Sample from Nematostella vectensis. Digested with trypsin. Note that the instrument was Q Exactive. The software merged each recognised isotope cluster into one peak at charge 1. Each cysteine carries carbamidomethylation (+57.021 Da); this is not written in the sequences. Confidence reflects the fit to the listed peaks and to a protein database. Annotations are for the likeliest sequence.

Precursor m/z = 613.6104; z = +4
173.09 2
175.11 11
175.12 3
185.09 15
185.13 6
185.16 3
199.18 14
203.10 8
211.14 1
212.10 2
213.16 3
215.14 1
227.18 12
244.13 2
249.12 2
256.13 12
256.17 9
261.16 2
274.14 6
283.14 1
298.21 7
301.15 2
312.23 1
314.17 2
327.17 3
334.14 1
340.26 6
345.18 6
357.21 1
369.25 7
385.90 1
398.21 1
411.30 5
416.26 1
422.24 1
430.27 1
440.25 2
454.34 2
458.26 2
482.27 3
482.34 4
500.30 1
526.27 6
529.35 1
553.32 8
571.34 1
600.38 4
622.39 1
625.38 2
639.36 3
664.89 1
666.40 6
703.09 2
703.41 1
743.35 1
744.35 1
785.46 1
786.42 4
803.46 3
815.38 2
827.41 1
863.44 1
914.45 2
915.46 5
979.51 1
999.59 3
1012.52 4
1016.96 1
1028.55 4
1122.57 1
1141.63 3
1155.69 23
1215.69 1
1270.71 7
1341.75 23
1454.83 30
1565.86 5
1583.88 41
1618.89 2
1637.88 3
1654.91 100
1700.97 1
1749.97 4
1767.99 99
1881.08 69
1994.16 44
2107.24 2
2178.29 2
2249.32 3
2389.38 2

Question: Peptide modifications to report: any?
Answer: No, there is none to report.

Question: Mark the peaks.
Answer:
- 175.12: y1+
- 553.32: y5+
- 666.40: y6+
- 803.46: y7+
- 999.59: y9+
- 500.30: y9++
- 1155.69: y10+
- 385.90: y10+++
- 1270.71: y11+
- 1341.75: y12+
- 1454.83: y13+
- 1583.88: y14+
- 1654.91: y15+
- 1767.99: y16+
- 1881.08: y17+
- 1994.16: y18+
- 703.09: y19+++
- 2178.29: y20+
- 2249.32: y21+
- 203.10: b2+
- 274.14: b3+
- 345.18: b4+
- 458.26: b5+
- 571.34: b6+
- 1565.86: y14-H2O+
- 1637.88: y15-NH3+
- 1749.97: y16-H2O+
- 185.09: b2-H2O+
- 256.13: b3-H2O+
- 327.17: b4-H2O+
- 440.25: b5-H2O+
- 175.11: a2+
- 430.27: a5+
- 173.09: TA internal
- 185.13: AI internal
- 199.18: IL-CO internal
- 227.18: IL internal
- 244.13: TAA internal
- 256.17: AAI internal
- 298.21: AIL internal
- 314.17: LAE internal
- 340.26: ILL internal
- 357.21: TAAI internal
- 369.25: AAIL internal
- 411.30: AILL internal

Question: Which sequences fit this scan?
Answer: TTAAILLLAELADRPVHIAHVAR
Estimated confidence: 0.99
Could also be: none

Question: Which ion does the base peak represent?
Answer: The peak at m/z 1654.91 comes from y15+, that is, the last 15 residues (AELADRPVHIAHVAR), charge 1+.

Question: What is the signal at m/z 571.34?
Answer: m/z: 571.34 | Ion: b6+ | Description: the first 6 residues (TTAAIL), charge 1+

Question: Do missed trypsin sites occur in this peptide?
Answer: None were missed.